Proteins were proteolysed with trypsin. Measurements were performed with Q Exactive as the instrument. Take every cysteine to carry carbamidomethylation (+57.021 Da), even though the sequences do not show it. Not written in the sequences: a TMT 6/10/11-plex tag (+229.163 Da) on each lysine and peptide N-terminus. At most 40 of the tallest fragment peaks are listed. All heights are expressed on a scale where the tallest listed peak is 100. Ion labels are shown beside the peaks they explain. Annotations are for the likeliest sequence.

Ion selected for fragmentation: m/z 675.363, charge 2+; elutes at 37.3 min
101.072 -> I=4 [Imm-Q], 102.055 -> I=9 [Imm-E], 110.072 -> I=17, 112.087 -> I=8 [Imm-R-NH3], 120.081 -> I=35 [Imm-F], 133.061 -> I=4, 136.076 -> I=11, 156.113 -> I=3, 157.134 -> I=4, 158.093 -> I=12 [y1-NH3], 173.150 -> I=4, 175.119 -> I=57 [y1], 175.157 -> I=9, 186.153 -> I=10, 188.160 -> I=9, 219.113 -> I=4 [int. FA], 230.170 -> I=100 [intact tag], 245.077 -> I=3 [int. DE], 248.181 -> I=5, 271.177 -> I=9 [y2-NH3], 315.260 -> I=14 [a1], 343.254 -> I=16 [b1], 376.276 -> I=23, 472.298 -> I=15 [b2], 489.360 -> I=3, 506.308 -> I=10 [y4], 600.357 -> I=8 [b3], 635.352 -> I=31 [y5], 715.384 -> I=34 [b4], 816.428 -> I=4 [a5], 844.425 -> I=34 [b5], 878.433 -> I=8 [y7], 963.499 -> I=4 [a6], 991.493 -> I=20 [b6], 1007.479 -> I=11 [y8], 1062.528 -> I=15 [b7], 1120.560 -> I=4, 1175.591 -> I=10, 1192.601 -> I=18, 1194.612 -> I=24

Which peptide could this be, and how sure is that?
LEQDEFALR
Estimated confidence: very high
Not ruled out: n/a